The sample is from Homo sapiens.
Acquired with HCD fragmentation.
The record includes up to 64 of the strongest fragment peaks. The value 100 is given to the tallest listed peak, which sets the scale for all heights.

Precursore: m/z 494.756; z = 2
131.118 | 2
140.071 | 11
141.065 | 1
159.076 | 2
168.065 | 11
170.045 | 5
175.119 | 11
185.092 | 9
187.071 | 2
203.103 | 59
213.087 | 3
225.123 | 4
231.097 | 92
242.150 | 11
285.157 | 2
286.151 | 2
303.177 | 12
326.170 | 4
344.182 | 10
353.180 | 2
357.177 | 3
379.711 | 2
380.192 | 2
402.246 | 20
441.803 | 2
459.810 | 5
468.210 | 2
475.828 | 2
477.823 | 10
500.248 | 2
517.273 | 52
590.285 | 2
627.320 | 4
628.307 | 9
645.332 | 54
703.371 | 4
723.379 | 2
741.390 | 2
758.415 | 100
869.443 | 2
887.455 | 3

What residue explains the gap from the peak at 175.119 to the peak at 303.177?
For a gap of 128.058, the match is glutamine (Q), with residue mass 128.059.

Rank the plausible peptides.
- TELQDVQR | 99%

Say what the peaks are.
175.119 [y1+] | 203.103 [a2+] | 213.087 [b2-H2O+] | 231.097 [b2+] | 242.150 [LQ internal] | 286.151 [y2-NH3+] | 303.177 [y2+] | 326.170 [b3-H2O+] | 344.182 [b3+] | 357.177 [LQD internal] | 379.711 [y6++] | 402.246 [y3+] | 500.248 [y4-NH3+] | 517.273 [y4+] | 627.320 [y5-H2O+] | 628.307 [y5-NH3+] | 645.332 [y5+] | 741.390 [y6-NH3+] | 758.415 [y6+] | 869.443 [y7-H2O+] | 887.455 [y7+]

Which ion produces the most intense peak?
What appears at m/z 758.415 is y6+, namely the last 6 residues (LQDVQR), charge 1+.

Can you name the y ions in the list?
y1, y2, y3, y4, y5, y6 and y7.

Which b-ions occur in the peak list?
b2 and b3.